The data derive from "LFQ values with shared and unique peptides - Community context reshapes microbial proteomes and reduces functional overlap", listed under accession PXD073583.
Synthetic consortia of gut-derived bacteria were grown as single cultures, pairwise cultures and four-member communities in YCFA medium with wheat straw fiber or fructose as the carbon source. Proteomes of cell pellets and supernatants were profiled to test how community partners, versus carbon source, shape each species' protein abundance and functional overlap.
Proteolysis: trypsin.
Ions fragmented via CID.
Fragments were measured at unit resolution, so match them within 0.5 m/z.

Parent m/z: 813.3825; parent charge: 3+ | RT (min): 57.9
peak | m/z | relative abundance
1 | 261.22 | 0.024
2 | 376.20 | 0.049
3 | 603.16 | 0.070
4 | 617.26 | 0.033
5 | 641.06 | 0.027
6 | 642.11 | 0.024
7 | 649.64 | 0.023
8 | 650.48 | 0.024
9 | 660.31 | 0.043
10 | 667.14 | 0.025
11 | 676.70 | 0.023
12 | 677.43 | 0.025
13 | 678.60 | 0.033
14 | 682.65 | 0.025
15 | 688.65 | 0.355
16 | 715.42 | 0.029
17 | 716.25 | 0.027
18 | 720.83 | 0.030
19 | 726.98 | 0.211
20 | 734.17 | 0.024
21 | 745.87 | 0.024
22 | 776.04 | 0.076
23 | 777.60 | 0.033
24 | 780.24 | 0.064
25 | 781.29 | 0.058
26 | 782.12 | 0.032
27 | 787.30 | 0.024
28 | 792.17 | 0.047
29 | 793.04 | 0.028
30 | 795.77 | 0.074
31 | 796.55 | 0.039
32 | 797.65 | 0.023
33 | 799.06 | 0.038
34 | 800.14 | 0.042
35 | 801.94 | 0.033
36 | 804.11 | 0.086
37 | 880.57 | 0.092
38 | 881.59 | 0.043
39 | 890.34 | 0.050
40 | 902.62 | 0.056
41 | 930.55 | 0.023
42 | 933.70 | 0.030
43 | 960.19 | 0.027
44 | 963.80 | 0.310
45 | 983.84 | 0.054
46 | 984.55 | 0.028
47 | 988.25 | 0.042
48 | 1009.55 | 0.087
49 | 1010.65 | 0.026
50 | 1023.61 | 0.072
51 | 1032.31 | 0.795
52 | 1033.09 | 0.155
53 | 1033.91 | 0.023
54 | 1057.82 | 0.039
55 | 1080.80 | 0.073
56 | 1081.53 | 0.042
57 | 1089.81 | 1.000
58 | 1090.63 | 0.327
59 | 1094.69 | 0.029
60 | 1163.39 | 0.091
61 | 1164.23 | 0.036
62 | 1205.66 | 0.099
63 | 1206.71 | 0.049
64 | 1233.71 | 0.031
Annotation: 261.22 (b_2) | 376.20 (b_3) | 660.31 (y_6) | 688.65 (y_18+++) | 715.42 (b_12++) | 726.98 (y_19+++) | 880.57 (y_8) | 881.59 (y_8 isotope) | 933.70 (b_16++) | 1009.55 (y_9) | 1010.65 (y_9 isotope) | 1032.31 (y_18++) | 1089.81 (y_19++) | 1163.39 (y_20++) | 1205.66 (y_11) | 1206.71 (y_11 isotope) | 1233.71 (b_10)
Candidate peptides:
* IFDPNM(+15.99)NTHFPVEGYSTPDLK (very strong)
PTMs: oxidation on M6; Molecular formula: C110H160N26O35S; Matched intensity: 55%; Backbone bonds with an ion: 8 of 20; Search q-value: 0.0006